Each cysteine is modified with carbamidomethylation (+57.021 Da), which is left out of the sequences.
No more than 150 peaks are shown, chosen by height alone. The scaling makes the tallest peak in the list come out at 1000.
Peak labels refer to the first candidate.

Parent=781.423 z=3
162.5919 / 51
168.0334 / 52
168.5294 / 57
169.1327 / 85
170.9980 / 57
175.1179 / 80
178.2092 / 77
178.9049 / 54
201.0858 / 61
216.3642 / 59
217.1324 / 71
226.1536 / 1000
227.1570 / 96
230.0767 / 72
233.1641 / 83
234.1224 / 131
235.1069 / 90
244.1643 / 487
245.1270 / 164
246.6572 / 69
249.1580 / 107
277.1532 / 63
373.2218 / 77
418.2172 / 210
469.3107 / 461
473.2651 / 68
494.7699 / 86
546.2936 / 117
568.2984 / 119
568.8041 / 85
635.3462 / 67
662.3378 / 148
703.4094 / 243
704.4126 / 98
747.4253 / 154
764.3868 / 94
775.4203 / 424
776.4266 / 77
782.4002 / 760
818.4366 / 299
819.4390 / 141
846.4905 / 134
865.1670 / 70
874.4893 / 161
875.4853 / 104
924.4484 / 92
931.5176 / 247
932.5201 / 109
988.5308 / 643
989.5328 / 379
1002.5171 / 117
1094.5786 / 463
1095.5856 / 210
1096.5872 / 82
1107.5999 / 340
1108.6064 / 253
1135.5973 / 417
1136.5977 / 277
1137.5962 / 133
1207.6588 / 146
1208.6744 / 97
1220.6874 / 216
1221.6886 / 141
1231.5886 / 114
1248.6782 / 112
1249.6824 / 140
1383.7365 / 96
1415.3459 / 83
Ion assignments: 244.1643 = y2+ +PK; 469.3107 = y4+ +PK; 703.4094 = y6+ +SF; 818.4366 = y7+ +D; 931.5176 = y8+ +I; 1094.5786 = y9+ +Y; 1207.6588 = y10+ +L; 418.2172 = b3+ +FNR; 662.3378 = b5+ +PF; 775.4203 = b6+ +I; 874.4893 = b7+ +V; 988.5308 = b8+ +N; 494.7699 = b8++; 1135.5973 = b9+ +F; 568.2984 = b9++; 1248.6782 = b10+ +L; 226.1536 = y2-H2O+; 234.1224 = a2+; 747.4253 = a6+; 846.4905 = a7+; 1107.5999 = a9+; 1220.6874 = a10+; 217.1324 = int. PF-CO; 235.1069 = int. SF; 245.1270 = int. PF; 249.1580 = int. LY-CO; 277.1532 = int. LY; 373.2218 = int. FPK; 227.1570 = y2-H2O+ iso1; 568.8041 = b9++ iso1; 704.4126 = y6+ iso1; 776.4266 = b6+ iso1; 819.4390 = y7+ iso1; 875.4853 = b7+ iso1; 932.5201 = y8+ iso1; 989.5328 = b8+ iso1; 1095.5856 = y9+ iso1; 1096.5872 = y9+ iso2; 1108.6064 = a9+ iso1; 1136.5977 = b9+ iso1; 1137.5962 = b9+ iso2; 1221.6886 = a10+ iso1; 1249.6824 = b10+ iso1
Candidate: FNRPFIVNFLYIDSFPKPK
Match confidence: almost certain
Molecular formula: C116H168N26O26
Monoisotopic mass: 2341.2623 Da
Matched intensity: 78%
Backbone bonds with an ion: 12 of 18
Source protein: PIN domain-containing protein (Fjoh_3658, A5FDQ3)
Precursor neutral mass: 2341.247 Da
Order not fixed by the main ion series: F1-R3, P4-F5, S14-F15, P16-K17, P18-K19

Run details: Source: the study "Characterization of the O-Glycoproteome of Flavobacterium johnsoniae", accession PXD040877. The material is from Flavobacterium johnsoniae UW101. Recorded for this sample: strain: UW101; material: soluble fraction; extract: SDS-PAGE gel bands, trypsin digest. Enzymatic digestion was performed using trypsin. The instrument used was Orbitrap Fusion Lumos.